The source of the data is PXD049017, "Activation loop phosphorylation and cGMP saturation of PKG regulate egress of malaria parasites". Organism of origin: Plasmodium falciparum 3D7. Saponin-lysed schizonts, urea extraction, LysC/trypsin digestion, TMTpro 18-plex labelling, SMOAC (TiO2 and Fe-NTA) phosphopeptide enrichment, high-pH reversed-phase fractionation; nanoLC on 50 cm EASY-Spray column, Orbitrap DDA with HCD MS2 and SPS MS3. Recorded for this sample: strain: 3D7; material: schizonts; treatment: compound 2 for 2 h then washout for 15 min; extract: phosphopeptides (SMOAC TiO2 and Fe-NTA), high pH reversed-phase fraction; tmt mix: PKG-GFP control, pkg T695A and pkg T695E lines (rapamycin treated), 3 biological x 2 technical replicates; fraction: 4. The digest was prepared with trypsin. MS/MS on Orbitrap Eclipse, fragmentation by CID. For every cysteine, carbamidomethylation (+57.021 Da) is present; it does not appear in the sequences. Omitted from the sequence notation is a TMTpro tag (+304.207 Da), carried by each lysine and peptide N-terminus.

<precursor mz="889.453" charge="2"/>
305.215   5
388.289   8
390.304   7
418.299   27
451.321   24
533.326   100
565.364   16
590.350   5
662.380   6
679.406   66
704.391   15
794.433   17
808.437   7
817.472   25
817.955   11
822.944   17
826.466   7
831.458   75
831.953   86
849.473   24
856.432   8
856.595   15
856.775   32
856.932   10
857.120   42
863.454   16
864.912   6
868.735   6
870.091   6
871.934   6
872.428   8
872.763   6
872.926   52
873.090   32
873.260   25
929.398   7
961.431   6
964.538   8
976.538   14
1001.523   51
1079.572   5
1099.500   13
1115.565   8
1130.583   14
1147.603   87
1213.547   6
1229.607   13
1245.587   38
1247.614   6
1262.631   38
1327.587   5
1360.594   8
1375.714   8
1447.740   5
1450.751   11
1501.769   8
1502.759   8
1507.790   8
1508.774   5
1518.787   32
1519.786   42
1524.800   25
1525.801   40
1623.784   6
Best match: IDGNIS(+79.97)DNNK
Conf.: near certain, 99%
Other possibilities: nothing close
PTMs: phosphorylation on S6
Share of listed intensity explained: 45%
Bond coverage: 9 of 9
Protein match: Histone-lysine N-methyltransferase, H3 lysine-4 specific (PF3D7_1221000, Q8I5K3)
Observed mass: 1776.891 Da
Identified fragments:
305.215 → tag ion
390.304 → a1
418.299 → b1
451.321 → y1
533.326 → b2
565.364 → y2
590.350 → b3
662.380 → y3-NH3
679.406 → y3
704.391 → b4
794.433 → y4
817.472 → b5
863.454 → y5-H3PO4
961.431 → y5
976.538 → y6-H3PO4
1001.523 → b7-H3PO4
1099.500 → b7
1115.565 → b8-H3PO4
1147.603 → y8-H3PO4
1213.547 → b8
1229.607 → b9-H3PO4
1245.587 → y8
1262.631 → y9-H3PO4
1327.587 → b9